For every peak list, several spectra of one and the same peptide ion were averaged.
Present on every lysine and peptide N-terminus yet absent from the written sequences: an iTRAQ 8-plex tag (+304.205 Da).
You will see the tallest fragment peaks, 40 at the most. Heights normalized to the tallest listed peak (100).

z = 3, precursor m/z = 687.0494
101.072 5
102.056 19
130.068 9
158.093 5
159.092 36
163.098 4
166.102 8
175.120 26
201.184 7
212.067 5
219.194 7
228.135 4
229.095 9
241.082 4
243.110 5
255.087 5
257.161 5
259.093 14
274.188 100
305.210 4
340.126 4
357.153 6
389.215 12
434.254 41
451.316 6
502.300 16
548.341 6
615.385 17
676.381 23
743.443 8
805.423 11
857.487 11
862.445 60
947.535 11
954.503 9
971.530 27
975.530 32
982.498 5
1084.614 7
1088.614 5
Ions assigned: y1 = 175.120 | y2 = 274.188 | y3 = 389.215 | y4 = 502.300 | y5 = 615.385 | y6 = 743.443 | y7 = 857.487 | y8 = 971.530 | y9 = 1084.614 | b1 = 434.254 | b3 = 676.381 | b4 = 805.423 | b5 = 862.445 | b6 = 975.530 | b7 = 1088.614 | y1-NH3 = 158.093 | y2-NH3 = 257.161 | y8-NH3 = 954.503 | a6 = 947.535 | int IN = 228.135 | int NN = 229.095 | int EE-H2O = 241.082 | int NQ = 243.110 | int EE = 259.093 | int NNQ = 357.153 | immonium Q = 101.072 | immonium E = 102.056 | cleaved tag = 305.210
Possible identities:
#1 EIEEGLINNQILDVR - 99%
PTMs: only the fixed ones
Share of listed intensity explained: 83%
Backbone bonds with an ion: 13 of 14
Protein: DNA-directed RNA polymerase subunit omega (rpoZ, P0A800)
Position in protein: 53-67
Species: Escherichia coli

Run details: The sample was taken from Escherichia coli. Which fragmentation method? HCD.